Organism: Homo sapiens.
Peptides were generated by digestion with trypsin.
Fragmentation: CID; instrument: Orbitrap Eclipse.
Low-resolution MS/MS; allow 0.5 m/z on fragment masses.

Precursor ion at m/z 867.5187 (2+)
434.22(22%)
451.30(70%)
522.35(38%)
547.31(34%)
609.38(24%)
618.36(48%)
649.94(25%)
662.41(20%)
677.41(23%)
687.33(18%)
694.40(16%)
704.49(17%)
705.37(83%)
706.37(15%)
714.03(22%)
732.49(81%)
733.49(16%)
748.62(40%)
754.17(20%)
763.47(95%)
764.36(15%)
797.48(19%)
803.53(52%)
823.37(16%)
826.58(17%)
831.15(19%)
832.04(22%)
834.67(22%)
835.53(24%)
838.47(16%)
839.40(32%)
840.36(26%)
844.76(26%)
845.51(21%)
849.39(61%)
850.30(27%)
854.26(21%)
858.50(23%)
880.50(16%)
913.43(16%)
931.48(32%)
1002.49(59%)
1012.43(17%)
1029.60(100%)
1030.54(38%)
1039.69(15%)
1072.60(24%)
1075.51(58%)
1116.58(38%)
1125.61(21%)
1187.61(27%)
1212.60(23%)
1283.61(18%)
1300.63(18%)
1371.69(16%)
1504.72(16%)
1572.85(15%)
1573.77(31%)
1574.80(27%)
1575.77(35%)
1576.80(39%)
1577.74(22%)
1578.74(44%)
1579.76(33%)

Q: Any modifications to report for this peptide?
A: Yes, namely a TMTpro tag on the N-terminus and a TMTpro tag on K11.

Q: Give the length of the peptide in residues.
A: Its length is 11 residues.

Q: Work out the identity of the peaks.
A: {"y1 +K[+304.2071]": 451.30, "y2 +A": 522.35, "y4 +PL": 732.49, "y5 +A": 803.53, "y7 +PE": 1029.60, "y8 +S": 1116.58, "y9 +A": 1187.61, "y10 +L": 1300.63, "b1 +[+304.2071]-E": 434.22, "b2 +L": 547.31, "b3 +A": 618.36, "b4 +S": 705.37, "b6 +PE": 931.48, "b7 +A": 1002.49, "b9 +PL": 1212.60, "b10 +A": 1283.61, "b4-H2O": 687.33, "b6-H2O": 913.43, "a4": 677.41, "p-H2O²⁺": 858.50, "b4+i": 706.37, "y4+i": 733.49, "y7+i": 1030.54}

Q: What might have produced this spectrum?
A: [+304.2071]-ELASPEAPLAK[+304.2071] (prob. 0.99)

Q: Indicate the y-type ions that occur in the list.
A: y1, y2, y4, y5, y7, y8, y9 and y10.

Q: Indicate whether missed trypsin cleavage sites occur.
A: No.

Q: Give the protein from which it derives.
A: Zinc transporter ZIP2 (SLC39A2, Q9NP94), residues 281 to 291.

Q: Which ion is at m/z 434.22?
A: The peak at m/z 434.22 belongs to b1, i.e. the first residue (E), charge 1+.